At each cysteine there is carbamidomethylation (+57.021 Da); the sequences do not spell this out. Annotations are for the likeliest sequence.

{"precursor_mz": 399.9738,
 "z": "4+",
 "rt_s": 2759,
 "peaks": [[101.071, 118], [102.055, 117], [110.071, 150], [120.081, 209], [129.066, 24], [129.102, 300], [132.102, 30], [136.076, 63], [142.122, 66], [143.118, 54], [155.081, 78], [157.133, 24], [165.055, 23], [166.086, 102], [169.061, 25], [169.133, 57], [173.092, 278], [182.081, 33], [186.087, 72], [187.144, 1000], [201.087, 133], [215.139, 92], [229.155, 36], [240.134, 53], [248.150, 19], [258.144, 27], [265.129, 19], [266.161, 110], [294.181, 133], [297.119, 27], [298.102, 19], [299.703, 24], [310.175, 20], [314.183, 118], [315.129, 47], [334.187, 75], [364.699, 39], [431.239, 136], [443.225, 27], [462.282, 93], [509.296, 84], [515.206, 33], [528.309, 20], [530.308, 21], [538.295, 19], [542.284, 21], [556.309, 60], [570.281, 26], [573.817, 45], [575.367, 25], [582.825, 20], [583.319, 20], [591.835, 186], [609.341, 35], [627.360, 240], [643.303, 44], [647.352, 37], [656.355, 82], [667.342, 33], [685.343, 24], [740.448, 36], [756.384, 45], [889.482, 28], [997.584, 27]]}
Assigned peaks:
imm. Q: 101.071
imm. E: 102.055
imm. H: 110.071
imm. F: 120.081
y1: 166.086
int(AE-CO): 173.092
int(GQ): 186.087
a2: 187.144
int(AE): 201.087
b2: 215.139
int(EK-H2O): 240.134
int(EK): 258.144
int(HK): 266.161
y2: 294.181
int(EGQ-H2O): 297.119
y5++: 314.183
int(EGQ): 315.129
int(PVH): 334.187
y3: 431.239
int(GQEK): 443.225
int(PVHK): 462.282
y4: 530.308
y10-H2O++: 582.825
y10-NH3++: 583.319
y10++: 591.835
y5: 627.360
y11-H2O++: 647.352
y11++: 656.355
y6: 740.448
y8: 997.584
Peptide: TIAEGQEKIPVHKF (confidence 0.99)
Chemical formula: C73H117N19O21
Share of listed intensity explained: 72%
Cleavages seen: 10 of 13
Precursor neutral mass: 1595.866 Da
Residues whose order the peaks leave open: T1-I2, G5-Q6, E7-K8

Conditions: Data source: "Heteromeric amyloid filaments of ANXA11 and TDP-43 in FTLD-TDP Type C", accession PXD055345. Sample: Homo sapiens. Digest: chymotrypsin. The fragmentation method was HCD, and the measurements were made on Q Exactive Plus.